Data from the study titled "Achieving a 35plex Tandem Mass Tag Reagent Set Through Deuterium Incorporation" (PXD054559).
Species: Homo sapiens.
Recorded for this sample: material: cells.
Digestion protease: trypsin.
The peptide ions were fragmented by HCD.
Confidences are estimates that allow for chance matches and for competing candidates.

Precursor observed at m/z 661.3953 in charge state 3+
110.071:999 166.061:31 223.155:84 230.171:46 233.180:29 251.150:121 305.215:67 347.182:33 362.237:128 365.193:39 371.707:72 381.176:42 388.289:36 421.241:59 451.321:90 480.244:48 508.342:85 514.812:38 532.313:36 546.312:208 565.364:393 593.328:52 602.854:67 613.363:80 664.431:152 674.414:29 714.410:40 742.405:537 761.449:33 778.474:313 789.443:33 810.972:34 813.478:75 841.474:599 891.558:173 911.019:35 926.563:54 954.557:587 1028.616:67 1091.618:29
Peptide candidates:
#1 [TMTpro]-GPPGEVIHLNVGGK[TMTpro] (0.99)
Modified residues: a TMTpro tag on the N-terminus and a TMTpro tag on K14
Formula: C77[13C]14H150N20[15N]4O24
Theoretical neutral mass: 1981.1606 Da
Precursor mass error: +1.8 ppm
Bond coverage: 11 of 13
Taxon: Homo sapiens
Neutral mass: 1981.164 Da
Identified fragments: Imm-H (110.071) | b6 (841.474) | b7 (954.557) | b5 (742.405) | y3 (565.364) | y5 (778.474) | b8²⁺ (546.312) | y6 (891.558) | y4 (664.431) | b1 (362.237) | internal-IH (251.150) | y1 (451.321) | y2 (508.342) | internal-IH-CO (223.155) | b4 (613.363) | a6 (813.478) | intact tag (305.215) | y7 (1028.616) | b9²⁺ (602.854) | a7 (926.563) | internal-PPGEVI (593.328) | internal-PPGEV (480.244) | internal-PPGE (381.176) | a5 (714.410) | internal-HLN (365.193) | y7²⁺ (514.812) | y13²⁺ (810.972) | y5-NH3 (761.449) | b8 (1091.618)